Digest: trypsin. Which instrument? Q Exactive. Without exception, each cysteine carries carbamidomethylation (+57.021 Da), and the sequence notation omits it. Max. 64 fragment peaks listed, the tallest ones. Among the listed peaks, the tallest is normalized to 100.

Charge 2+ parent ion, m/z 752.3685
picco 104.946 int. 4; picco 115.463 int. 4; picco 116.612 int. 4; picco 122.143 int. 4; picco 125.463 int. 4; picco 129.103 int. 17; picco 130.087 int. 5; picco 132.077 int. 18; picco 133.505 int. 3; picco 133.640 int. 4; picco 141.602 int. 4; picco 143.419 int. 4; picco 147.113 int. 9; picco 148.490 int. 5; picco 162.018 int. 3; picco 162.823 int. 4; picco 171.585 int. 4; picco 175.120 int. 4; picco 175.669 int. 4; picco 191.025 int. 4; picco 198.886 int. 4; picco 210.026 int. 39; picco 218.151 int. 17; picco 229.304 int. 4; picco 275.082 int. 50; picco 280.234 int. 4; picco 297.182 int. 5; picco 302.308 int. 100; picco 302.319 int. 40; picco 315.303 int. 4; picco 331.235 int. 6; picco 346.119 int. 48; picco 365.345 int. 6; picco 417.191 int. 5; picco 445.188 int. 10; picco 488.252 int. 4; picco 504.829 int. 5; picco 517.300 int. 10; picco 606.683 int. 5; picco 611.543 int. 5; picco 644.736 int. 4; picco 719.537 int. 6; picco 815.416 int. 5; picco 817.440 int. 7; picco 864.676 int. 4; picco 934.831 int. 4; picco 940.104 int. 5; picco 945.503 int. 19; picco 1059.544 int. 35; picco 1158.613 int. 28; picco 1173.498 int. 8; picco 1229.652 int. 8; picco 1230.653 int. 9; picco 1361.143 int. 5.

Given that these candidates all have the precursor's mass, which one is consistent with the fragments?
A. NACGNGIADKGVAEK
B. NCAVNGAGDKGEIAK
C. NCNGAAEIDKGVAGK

Candidate B. b and y ions with a match: 4 for A, 13 for B and 3 for C.

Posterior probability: 0.99
Ion assignments:
y1-H2O 129.103
y1-NH3 130.087
y1 147.113
y2 218.151
b2 275.082
y3 331.235
b3 346.119
a4 417.191
b4 445.188
y5 517.300
y8 817.440
y10 945.503
y11 1059.544
y12 1158.613
b12 1173.498
y13 1229.652
y13 isotope 1230.653